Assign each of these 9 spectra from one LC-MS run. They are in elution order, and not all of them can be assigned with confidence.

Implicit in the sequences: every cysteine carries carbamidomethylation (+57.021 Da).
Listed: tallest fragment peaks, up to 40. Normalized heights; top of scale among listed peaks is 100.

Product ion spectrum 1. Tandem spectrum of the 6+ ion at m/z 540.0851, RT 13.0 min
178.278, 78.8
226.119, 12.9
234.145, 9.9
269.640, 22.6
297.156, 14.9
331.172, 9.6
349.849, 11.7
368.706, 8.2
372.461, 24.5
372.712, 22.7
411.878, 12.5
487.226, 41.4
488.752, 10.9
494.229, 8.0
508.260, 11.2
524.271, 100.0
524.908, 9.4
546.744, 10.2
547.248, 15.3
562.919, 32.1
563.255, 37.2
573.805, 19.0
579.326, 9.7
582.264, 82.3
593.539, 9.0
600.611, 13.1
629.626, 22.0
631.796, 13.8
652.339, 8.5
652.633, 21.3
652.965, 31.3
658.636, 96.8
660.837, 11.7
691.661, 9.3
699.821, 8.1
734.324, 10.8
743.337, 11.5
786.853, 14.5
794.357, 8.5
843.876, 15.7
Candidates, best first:
1. SRSSS[+79.9663]PGKPQAVSSLNSSHSRSHGNDHHSK: 0.60
2. SRSS[+79.9663]SPGKPQAVSSLNSSHSRSHGNDHHSK: 0.20
Labelled peaks (best match): 226.119 is PQ internal; 234.145 is y2; 297.156 is PQA internal; 331.172 is b3; 487.226 is b5-H3PO4; 508.260 is y4; 524.908 is y14+++; 546.744 is b10++; 562.919 is y15+++; 563.255 is y15+++ 13C; 579.326 is PGKPQA internal; 582.264 is b11++; 600.611 is y16+++; 629.626 is y17+++; 631.796 is b12++; 658.636 is y18+++; 691.661 is y19+++; 699.821 is y12++; 743.337 is y13++; 786.853 is y14++; 794.357 is y7; 843.876 is y15++

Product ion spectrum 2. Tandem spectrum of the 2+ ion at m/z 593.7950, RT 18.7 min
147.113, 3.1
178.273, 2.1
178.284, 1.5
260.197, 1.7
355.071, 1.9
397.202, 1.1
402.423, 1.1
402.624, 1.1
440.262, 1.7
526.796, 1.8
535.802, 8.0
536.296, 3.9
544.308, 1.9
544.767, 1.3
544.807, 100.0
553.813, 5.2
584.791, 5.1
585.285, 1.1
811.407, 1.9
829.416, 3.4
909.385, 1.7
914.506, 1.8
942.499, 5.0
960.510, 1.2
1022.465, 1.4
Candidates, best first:
1. RTIS[+79.9663]QSSSLK: 0.45
2. RTISQS[+79.9663]SSLK: 0.15
3. RTISQSS[+79.9663]SLK: 0.05
4. RT[+79.9663]ISQSSSLK: 0.05
Labelled peaks (best match): 147.113 is y1; 260.197 is y2; 440.262 is b4-H3PO4; 544.807 is prec-H3PO4++; 584.791 is prec-H2O++; 585.285 is prec-NH3++; 829.416 is b8-H3PO4; 909.385 is b8-H2O; 942.499 is b9-H3PO4; 1022.465 is b9-H2O

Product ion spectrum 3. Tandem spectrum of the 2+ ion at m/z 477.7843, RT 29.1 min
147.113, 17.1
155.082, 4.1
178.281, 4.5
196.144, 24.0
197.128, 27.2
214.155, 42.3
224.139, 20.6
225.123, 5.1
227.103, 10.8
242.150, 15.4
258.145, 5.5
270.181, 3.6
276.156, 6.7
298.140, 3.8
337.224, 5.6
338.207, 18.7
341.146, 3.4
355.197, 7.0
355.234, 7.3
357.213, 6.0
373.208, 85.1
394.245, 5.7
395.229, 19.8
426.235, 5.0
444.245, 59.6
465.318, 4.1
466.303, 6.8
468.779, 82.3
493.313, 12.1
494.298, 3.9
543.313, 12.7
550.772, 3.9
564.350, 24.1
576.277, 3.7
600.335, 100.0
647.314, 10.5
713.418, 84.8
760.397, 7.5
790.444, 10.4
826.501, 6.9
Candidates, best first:
1. QLIGVAPEK: 0.50
2. QLLGVAPEK: 0.50
Labelled peaks (best match): 147.113 is y1; 214.155 is a2; 224.139 is b2-H2O; 225.123 is b2-NH3; 227.103 is PE internal; 242.150 is b2; 258.145 is y2-H2O; 270.181 is IGV internal; 276.156 is y2; 298.140 is APE internal; 337.224 is b3-H2O; 338.207 is b3-NH3; 355.197 is y3-H2O; 355.234 is b3; 357.213 is y7++; 373.208 is y3; 394.245 is b4-H2O; 395.229 is b4-NH3; 426.235 is y4-H2O; 444.245 is y4; 468.779 is prec-H2O++; 493.313 is b5-H2O; 494.298 is b5-NH3; 543.313 is y5; 564.350 is b6-H2O; 600.335 is y6; 713.418 is y7; 790.444 is b8-H2O; 826.501 is y8

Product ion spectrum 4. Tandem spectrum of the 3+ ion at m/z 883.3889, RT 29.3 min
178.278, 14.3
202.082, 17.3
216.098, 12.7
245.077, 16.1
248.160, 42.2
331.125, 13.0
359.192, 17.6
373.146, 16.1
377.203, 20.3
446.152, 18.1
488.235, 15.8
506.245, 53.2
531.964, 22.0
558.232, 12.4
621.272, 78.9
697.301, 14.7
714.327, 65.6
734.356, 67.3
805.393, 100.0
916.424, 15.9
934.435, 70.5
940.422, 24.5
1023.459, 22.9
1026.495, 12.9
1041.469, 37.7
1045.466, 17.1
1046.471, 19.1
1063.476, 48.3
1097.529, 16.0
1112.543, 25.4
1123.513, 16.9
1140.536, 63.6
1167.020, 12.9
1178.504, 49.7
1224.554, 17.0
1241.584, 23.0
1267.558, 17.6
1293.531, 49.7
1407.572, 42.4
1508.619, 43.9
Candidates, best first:
1. [+43.0058]-ASNGNARPETVTNDDEEALDEETK: 0.80
Labelled peaks: 202.082 is b2; 216.098 is TN internal; 245.077 is DE internal; 248.160 is y2; 331.125 is TND internal; 359.192 is y3-H2O; 373.146 is b4; 377.203 is y3; 446.152 is TNDD internal; 488.235 is y4-H2O; 506.245 is y4; 621.272 is y5; 697.301 is b7-NH3; 714.327 is b7; 734.356 is y6; 805.393 is y7; 916.424 is y8-H2O; 934.435 is y8; 940.422 is b9; 1023.459 is b10-H2O; 1041.469 is b10; 1045.466 is y9-H2O; 1046.471 is y9-H2O 13C; 1063.476 is y9; 1112.543 is a11; 1123.513 is b11-NH3; 1140.536 is b11; 1167.020 is y21++; 1178.504 is y10; 1224.554 is b12-NH3; 1241.584 is b12; 1267.558 is y23++; 1293.531 is y11; 1407.572 is y12; 1508.619 is y13

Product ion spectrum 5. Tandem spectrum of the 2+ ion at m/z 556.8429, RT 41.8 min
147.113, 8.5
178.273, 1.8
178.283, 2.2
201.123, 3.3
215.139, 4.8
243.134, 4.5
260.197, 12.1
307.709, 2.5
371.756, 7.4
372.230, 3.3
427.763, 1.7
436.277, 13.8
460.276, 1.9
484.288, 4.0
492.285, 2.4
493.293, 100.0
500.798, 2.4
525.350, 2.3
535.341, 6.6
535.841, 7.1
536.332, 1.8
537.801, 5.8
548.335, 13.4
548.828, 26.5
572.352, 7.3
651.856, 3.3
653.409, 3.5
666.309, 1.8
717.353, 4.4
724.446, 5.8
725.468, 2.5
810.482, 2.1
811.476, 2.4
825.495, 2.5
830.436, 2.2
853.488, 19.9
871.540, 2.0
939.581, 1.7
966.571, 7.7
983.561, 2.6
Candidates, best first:
1. [+43.0058]-LRVLQAELK: 0.70
Labelled peaks: 147.113 is y1; 260.197 is y2; 460.276 is y4; 525.350 is b4; 548.335 is prec-NH3++; 653.409 is b5; 724.446 is b6; 825.495 is a7; 853.488 is b7; 966.571 is b8

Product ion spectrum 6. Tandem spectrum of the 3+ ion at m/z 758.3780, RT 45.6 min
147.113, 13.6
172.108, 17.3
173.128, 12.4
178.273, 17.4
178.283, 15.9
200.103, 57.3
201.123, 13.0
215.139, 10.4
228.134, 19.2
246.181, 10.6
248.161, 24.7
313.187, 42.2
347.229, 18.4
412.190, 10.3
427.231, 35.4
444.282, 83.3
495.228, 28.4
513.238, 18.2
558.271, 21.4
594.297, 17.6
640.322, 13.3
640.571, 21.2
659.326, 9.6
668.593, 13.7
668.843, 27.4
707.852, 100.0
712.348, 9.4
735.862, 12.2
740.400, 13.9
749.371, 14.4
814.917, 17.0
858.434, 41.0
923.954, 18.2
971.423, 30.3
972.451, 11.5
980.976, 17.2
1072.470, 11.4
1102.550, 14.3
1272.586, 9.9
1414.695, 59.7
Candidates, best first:
1. [+43.0058]-GVLNMSLTPSQGTHTFDPVTK: 0.90
Mods: carbamylation on the N-terminus
Labelled peaks: 147.113 is y1; 172.108 is a2; 173.128 is SL-CO internal; 200.103 is b2; 201.123 is SL internal; 215.139 is LT internal; 228.134 is LN internal; 248.161 is y2; 313.187 is b3; 347.229 is y3; 427.231 is b4; 444.282 is y4; 558.271 is b5; 659.326 is y12++; 707.852 is y13++; 749.371 is y14-H2O++; 814.917 is y15++; 858.434 is y16++; 923.954 is y17++; 980.976 is y18++; 1102.550 is y10; 1414.695 is y13

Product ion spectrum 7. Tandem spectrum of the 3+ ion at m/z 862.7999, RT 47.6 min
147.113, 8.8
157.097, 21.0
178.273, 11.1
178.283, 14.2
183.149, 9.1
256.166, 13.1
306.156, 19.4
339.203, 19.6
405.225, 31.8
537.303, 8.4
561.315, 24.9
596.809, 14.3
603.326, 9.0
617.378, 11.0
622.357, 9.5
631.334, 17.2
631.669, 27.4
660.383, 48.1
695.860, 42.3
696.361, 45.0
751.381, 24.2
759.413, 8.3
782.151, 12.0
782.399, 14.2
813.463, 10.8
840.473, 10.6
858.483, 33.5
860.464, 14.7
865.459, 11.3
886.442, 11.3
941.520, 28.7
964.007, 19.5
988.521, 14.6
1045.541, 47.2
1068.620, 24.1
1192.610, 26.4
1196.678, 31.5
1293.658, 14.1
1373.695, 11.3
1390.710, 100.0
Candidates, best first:
1. [+43.0058]-IVPAHVPTPIQPTFGGATHSAFGLK: 0.90
Mods: carbamylation on the N-terminus
Labelled peaks: 147.113 is y1; 157.097 is b1; 256.166 is b2; 306.156 is PAH internal; 339.203 is PIQ internal; 405.225 is VPAH internal; 537.303 is PTPIQ internal; 561.315 is b5; 596.809 is y12++; 603.326 is PAHVPT internal; 622.357 is y6; 660.383 is b6; 695.860 is y14++; 696.361 is y14++ 13C; 751.381 is y15-NH3++; 759.413 is y7; 840.473 is b8-H2O; 858.483 is b8; 860.464 is y8; 964.007 is y19++; 988.521 is y10; 1045.541 is y11; 1068.620 is b10; 1192.610 is y12; 1196.678 is b11; 1293.658 is y13; 1373.695 is y14-NH3; 1390.710 is y14

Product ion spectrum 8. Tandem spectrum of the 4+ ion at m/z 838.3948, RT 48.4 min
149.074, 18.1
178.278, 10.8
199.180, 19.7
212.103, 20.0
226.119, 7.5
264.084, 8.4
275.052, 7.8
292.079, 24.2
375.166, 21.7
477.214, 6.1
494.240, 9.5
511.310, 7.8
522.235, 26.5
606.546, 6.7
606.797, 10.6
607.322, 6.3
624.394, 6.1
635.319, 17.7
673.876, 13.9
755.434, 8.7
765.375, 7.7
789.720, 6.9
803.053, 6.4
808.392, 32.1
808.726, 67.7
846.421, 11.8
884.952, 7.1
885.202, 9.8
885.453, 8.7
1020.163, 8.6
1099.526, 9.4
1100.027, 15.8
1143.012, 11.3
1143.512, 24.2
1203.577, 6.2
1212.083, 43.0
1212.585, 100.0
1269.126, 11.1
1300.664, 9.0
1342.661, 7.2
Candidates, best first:
1. MCPNYFIPQCNMLEHLSEETVMLHARK as its M+2 isotope: 0.85
Mods: only the fixed ones
Labelled peaks: 264.084 is a2; 292.079 is b2; 375.166 is PNY internal; 511.310 is y4; 522.235 is PNYF internal; 607.322 is y10++; 624.394 is y5; 635.319 is PNYFI internal; 755.434 is y6; 808.392 is y20+++; 808.726 is y20+++ 13C; 1099.526 is y18++; 1100.027 is y18++ 13C; 1203.577 is y20-NH3++; 1212.083 is y20++; 1212.585 is y20++ 13C; 1300.664 is y11

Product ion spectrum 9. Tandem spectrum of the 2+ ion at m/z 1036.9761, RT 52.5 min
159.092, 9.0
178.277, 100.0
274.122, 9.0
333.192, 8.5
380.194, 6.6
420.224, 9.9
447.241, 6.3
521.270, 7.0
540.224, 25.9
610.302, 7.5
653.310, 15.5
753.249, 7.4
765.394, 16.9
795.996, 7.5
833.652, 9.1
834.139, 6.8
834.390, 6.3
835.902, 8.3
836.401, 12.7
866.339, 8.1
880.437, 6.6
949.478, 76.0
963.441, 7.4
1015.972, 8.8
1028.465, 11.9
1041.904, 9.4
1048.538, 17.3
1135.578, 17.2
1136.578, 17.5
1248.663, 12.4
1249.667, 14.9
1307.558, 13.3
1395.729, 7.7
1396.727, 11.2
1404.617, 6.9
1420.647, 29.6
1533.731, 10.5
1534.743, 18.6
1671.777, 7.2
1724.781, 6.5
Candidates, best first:
1. [+43.0058]-MVEHILNTEENWNSWK: 0.85
Mods: carbamylation on the N-terminus
Labelled peaks: 159.092 is Imm-W; 274.122 is b2; 333.192 is y2; 380.194 is EHI internal; 420.224 is y3; 540.224 is b4; 653.310 is b5; 834.390 is y6; 835.902 is y13++; 836.401 is y13++ 13C; 880.437 is b7; 963.441 is y7; 1028.465 is prec-NH3++; 1307.558 is y10; 1420.647 is y11; 1533.731 is y12; 1534.743 is y12 13C

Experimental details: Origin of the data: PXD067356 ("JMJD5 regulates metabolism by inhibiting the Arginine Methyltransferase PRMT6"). The study's record names Homo sapiens and Mus musculus. Sample details: genotype: JMJD5 wild type. Cleavage enzyme: trypsin. Instrument = Orbitrap Fusion Lumos; fragmentation = HCD.